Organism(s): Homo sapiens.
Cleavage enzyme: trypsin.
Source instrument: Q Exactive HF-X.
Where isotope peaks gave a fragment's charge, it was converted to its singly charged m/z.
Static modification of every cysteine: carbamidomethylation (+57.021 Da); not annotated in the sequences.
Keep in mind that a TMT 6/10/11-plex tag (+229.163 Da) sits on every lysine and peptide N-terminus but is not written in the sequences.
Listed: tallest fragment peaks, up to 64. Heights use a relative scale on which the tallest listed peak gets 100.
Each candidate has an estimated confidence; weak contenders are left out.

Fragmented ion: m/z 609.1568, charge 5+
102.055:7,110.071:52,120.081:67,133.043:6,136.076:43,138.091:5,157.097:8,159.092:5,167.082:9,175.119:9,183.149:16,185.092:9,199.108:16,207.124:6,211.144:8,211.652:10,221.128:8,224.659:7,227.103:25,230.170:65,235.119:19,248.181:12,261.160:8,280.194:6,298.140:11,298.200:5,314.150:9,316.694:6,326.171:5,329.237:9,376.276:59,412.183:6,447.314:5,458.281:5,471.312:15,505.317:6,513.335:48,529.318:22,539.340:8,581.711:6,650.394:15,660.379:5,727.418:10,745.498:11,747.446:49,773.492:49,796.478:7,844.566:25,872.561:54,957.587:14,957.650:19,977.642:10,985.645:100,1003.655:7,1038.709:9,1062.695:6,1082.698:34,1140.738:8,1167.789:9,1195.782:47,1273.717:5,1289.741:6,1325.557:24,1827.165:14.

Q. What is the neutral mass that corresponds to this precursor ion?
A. 3040.748 Da. Working: subtract the proton mass 1.00728 from the m/z, then multiply by 5.

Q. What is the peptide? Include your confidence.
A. KGEVLPLPEANFPSFPLPHHK (prob. 99%)

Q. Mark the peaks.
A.
102.055,imm. E
110.071,imm. H
120.081,imm. F
157.097,internal-PS-CO
167.082,internal-PS-H2O
183.149,internal-LP-CO
185.092,internal-PS
199.108,internal-PE-CO
207.124,internal-PH-CO
211.144,internal-LP
227.103,internal-PE
230.170,cleaved tag
235.119,internal-PH
298.140,internal-PEA
376.276,y1
412.183,internal-PEAN
513.335,y2
650.394,y3
745.498,a3
747.446,y4
773.492,b3
844.566,a4
872.561,b4
957.587,y6
957.650,a5
985.645,b5
1082.698,b6
1167.789,a7
1195.782,b7

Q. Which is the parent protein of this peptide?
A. Histidine-rich glycoprotein (HRG, P04196), residues 466 to 486.

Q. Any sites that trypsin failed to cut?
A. 1, C-terminal to K1.

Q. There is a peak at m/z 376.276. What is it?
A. What appears at m/z 376.276 is y1, namely the last residue (K), charge 1+.

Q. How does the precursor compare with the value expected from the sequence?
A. The m/z calculates to 609.1567, so the error is +0.2 ppm.